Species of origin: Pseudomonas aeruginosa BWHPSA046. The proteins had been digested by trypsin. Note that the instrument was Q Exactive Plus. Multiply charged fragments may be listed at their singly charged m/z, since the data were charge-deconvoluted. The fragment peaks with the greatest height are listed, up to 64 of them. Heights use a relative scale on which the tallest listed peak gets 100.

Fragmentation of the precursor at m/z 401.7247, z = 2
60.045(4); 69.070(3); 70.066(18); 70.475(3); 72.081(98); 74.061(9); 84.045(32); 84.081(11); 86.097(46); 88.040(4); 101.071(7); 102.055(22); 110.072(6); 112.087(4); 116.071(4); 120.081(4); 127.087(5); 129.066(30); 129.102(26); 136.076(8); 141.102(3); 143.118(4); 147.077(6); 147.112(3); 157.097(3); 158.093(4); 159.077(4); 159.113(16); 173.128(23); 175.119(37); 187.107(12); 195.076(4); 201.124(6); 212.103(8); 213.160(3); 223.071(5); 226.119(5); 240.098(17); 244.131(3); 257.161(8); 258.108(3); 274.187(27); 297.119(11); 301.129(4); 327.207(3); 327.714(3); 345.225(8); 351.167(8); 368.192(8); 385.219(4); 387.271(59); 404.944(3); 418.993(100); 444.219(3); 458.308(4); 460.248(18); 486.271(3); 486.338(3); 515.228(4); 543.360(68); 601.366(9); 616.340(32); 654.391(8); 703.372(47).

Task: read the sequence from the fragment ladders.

For precursor m/z 401.7247 and charge 2+: neutral mass 801.435 Da.

The y ladder begins at 19.018 (water plus a proton) and is read from the C-terminus:
y1 175.119: +156.101 = R
y2 274.187: +99.068 = V
y3 345.225: +71.038 = A
y4 460.248: +115.023 = D
y ion 616.340: +156.092 = a mass that would fit R, or G + V
y ion 703.372: +87.032 = S
Last y ion to MH+: 99.07 = V

b series from the N-terminal end, starting value H+ (1.007):
b2 187.107: +186.100 = a mass that would fit S + V
b3 244.131: +57.024 = G

From b 244.131, y 460.248 and the neutral mass: 99.07 = V

With a calculated mass of 801.434 Da, VSGVDAVR is the matched peptide.

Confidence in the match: 0.99
Labelled peaks: y1 (175.119) | y2 (274.187) | y3 (345.225) | y4 (460.248) | y6 (616.340) | y7 (703.372) | b2 (187.107) | b3 (244.131) | y1-NH3 (158.093) | y2-NH3 (257.161) | b3-H2O (226.119) | a2 (159.113) | imm(S) (60.045) | imm(V) (72.081) | imm(D) (88.040) | imm(R-NH3) (112.087)